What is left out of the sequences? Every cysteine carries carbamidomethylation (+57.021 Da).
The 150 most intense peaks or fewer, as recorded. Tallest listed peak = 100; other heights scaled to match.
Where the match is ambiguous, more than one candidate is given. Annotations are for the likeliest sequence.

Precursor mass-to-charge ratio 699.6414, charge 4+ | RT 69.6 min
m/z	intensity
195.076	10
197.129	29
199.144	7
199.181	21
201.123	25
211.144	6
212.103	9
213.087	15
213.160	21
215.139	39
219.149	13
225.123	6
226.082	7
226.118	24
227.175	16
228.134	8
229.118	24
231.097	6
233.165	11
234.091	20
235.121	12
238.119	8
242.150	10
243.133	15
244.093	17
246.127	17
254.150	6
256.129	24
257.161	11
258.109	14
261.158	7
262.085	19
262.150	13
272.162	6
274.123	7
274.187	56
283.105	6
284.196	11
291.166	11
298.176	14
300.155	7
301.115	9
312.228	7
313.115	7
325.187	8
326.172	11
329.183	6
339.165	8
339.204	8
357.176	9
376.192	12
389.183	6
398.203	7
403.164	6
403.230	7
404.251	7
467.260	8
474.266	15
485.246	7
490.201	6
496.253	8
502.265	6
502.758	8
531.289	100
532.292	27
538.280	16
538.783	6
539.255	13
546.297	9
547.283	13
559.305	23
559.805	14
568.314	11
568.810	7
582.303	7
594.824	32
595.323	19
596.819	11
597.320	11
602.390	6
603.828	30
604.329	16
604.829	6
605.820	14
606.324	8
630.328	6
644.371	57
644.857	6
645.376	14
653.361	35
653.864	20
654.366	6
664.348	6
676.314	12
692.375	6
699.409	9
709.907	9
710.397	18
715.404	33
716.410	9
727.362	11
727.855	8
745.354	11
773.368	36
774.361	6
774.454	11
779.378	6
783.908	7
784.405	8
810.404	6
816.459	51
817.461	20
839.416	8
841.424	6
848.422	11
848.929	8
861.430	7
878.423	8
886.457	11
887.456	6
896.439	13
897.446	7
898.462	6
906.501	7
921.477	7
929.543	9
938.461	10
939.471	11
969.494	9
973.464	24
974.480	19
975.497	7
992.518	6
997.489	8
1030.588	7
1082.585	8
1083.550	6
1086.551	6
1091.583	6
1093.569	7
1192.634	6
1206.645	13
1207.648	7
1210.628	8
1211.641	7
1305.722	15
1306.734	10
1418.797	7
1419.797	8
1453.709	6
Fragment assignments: no assignments
Matches: not identified

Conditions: Digest: trypsin. Fragmented by HCD.